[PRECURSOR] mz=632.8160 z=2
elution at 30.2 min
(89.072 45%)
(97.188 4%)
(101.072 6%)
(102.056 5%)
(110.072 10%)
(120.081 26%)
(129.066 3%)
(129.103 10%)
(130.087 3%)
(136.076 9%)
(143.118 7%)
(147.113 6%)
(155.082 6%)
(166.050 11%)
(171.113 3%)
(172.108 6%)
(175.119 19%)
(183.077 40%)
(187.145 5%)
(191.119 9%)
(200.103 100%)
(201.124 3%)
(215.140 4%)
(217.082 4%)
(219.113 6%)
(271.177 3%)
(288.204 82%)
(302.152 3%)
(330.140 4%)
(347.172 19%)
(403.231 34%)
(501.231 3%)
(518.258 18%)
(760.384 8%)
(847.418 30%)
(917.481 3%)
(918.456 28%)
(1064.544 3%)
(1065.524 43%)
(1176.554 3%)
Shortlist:
  AQFASELN[Deamidated]DLR | 0.99
PTMs: deamidation on N8
Molecular formula: C54H85N15O20
Protein match: Myosin heavy chain isoform L (Mhc, A0A1B1NJ80)
Protein positions: 1229-1239
Precursor neutral mass: 1263.617 Da
Order not shown by the fragments: A1-Q2, E6-L7
Fragment assignments:
- imm. Q, 101.072
- imm. E, 102.056
- imm. F, 120.081
- a2, 172.108
- y1, 175.119
- b2-NH3, 183.077
- int. FA-CO, 191.119
- b2, 200.103
- int. SE, 217.082
- int. FA, 219.113
- y2-NH3, 271.177
- y2, 288.204
- b3, 347.172
- y3, 403.231
- y4-NH3, 501.231
- y4, 518.258
- y6, 760.384
- y7, 847.418
- y8, 918.456
- y9, 1065.524
- y10-NH3, 1176.554

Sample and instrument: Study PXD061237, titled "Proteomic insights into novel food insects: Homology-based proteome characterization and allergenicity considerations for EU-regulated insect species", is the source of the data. Sample details: material: dried whole insect powder. The enzyme used for digestion was trypsin. The instrument in this experiment was Q Exactive HF.